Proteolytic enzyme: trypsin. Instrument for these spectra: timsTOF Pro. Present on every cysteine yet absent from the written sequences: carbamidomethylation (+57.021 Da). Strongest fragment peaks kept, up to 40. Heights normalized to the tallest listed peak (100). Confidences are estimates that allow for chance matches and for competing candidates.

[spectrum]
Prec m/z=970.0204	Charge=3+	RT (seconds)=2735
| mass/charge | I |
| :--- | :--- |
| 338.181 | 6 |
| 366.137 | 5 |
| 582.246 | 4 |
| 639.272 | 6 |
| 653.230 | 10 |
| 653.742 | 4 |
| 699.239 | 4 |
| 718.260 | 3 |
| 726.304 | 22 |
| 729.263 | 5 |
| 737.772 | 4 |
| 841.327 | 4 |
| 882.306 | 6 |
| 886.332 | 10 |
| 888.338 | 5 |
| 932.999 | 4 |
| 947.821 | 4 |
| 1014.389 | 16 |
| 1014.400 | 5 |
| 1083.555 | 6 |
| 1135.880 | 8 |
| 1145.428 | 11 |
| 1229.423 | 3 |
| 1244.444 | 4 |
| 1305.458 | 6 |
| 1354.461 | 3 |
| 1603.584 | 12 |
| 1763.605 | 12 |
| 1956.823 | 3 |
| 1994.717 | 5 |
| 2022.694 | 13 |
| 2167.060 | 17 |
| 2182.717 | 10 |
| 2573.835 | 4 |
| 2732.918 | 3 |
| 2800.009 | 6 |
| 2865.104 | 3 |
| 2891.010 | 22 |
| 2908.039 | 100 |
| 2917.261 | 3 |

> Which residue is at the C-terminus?
Arginine, symbol R.

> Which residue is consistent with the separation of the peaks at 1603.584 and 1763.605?
That is a gap of 160.021, so it matches cysteine (C) with carbamidomethylation (residue mass 160.031).

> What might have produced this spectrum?
- WEHCDIQDCTEECMQCSGEDYR (confidence 99%)

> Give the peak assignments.
338.181: y2; 582.246: y4; 639.272: y5; 653.230: y10^2+; 726.304: y6; 729.263: b11-17^2+; 737.772: b11^2+; 841.327: b6; 882.306: b13^2+; 886.332: y7; 947.821: b14^2+; 1014.400: y8; 1145.428: y9; 1244.444: b9; 1305.458: y10; 1603.584: b12; 1763.605: b13; 1994.717: a15; 2022.694: b15; 2182.717: b16; 2908.039: p

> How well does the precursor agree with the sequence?
Calculation gives m/z 970.0172, hence an error of +3.3 ppm.

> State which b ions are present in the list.
b6, b9, b11, b12, b13, b14, b15 and b16.

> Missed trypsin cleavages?
None were missed.